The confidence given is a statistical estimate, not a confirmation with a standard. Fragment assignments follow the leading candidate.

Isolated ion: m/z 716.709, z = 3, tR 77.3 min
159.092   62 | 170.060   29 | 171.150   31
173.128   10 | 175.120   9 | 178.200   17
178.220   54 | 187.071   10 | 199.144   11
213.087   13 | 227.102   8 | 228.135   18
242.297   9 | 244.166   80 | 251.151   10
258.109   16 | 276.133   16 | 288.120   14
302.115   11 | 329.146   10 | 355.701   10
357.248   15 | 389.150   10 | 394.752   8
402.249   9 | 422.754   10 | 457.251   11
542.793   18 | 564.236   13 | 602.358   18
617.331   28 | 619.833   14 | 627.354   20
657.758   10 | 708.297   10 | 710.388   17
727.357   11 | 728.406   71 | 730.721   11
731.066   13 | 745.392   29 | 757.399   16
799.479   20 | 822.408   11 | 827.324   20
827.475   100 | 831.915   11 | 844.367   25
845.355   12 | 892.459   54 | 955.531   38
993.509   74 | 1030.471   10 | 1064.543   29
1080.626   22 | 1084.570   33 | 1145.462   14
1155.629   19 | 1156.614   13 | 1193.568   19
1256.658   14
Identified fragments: 244.166 (y2), 357.248 (y3), 617.331 (y5), 745.392 (y6), 892.459 (y7), 993.509 (y8), 1064.543 (y9), 199.144 (b2), 627.354 (b6), 728.406 (b7), 827.475 (b8), 955.531 (b9), 1084.570 (b10), 542.793 (b10++), 1256.658 (b12), 831.915 (b15++), 710.388 (b7-H2O), 355.701 (b7-H2O++), 619.833 (b12-H2O++), 757.399 (b14-H2O++), 171.150 (a2), 799.479 (a8), 228.135 (VQ internal), 258.109 (QE internal), 276.133 (FQ internal), 329.146 (QEA internal), 389.150 (QME internal)
Putative peptide: VVNRASTVQEATFQMELPK
Confidence in the match: 99%
Bonds covered: 13 of 18
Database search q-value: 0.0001
Observed mass: 2147.105 Da
Residues the ladder does not order: N3-S6, P18-K19

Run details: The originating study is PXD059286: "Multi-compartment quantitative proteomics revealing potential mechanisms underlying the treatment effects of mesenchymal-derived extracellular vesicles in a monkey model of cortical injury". This sample is of Macaca mulatta origin. Recorded for this sample: material: depleted plasma; health: cortical injury of primary motor cortex; time: 14 days after injury (before second infusion). Proteins were digested with trypsin. Note that the data were acquired on Orbitrap Fusion Lumos with HCD fragmentation.